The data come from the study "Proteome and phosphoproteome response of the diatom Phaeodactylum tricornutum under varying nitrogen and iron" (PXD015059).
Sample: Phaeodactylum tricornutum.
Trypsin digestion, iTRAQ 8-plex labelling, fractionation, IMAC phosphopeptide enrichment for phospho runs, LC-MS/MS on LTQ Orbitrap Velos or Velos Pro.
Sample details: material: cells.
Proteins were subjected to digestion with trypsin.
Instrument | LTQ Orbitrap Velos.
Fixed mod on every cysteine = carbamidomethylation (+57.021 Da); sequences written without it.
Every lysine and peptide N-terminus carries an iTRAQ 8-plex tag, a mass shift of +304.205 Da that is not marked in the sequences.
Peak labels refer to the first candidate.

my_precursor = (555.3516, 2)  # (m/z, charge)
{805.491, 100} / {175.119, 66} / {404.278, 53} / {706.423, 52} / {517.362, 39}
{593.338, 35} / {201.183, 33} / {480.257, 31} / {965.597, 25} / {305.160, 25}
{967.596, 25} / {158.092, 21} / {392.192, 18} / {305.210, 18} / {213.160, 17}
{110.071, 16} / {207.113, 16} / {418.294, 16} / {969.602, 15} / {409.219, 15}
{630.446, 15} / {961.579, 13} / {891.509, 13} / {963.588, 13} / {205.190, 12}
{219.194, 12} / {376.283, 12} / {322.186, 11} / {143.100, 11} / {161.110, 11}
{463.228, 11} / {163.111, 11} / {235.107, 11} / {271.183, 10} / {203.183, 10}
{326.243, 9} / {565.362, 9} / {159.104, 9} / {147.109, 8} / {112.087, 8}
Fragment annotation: y1 (175.119), y2 (322.186), y3 (409.219), y4 (480.257), y5 (593.338), y6 (706.423), b1 (404.278), b2 (517.362), b3 (630.446), y1-NH3 (158.092), y2-NH3 (305.160), y3-NH3 (392.192), y4-NH3 (463.228), a1 (376.283), SF-CO internal (207.113), SF internal (235.107), immonium R-NH3 (112.087), tag ion (305.210)
Possible sequences:
  VLLASFR (secure, 99%)
PTMs: only the fixed ones
Molecular formula: C45[13C]7H88N13[15N]O12
Calculated mass: 1108.6911 Da
Precursor mass error: -2.2 ppm
Bond coverage: 6 of 6
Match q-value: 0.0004
Protein match: CS domain-containing protein (PHATRDRAFT_37588, B7G371)
Measured neutral mass: 1108.689 Da
Residues the ladder does not order: none